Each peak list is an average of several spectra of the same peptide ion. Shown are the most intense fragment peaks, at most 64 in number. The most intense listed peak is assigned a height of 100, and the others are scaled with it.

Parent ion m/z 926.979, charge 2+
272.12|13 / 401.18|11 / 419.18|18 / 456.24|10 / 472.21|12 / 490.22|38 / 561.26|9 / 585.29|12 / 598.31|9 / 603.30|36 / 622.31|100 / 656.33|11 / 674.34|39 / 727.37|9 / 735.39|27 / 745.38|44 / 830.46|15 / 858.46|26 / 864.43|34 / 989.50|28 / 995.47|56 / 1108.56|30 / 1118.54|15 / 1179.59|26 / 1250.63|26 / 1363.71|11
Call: EAAFALAALMEIPSQYK
Conf.: 0.99
Also possible: none in contention
PTMs: none
Formula: C85H133N19O25S
Theoretical neutral mass: 1851.9441 Da
Cleavages seen: 10 of 16
Explained peaks:
b3 272.12
b4-H2O 401.18
b4 419.18
b5-H2O 472.21
b5 490.22
b6-H2O 585.29
b6 603.30
y5 622.31
b7-H2O 656.33
b7 674.34
b8-H2O 727.37
y6 735.39
b8 745.38
a9 830.46
b9 858.46
y7 864.43
b10 989.50
y8 995.47
y9 1108.56
b11 1118.54
y10 1179.59
y11 1250.63
y12 1363.71

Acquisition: Derived from Zea mays. The fragments were produced by CID.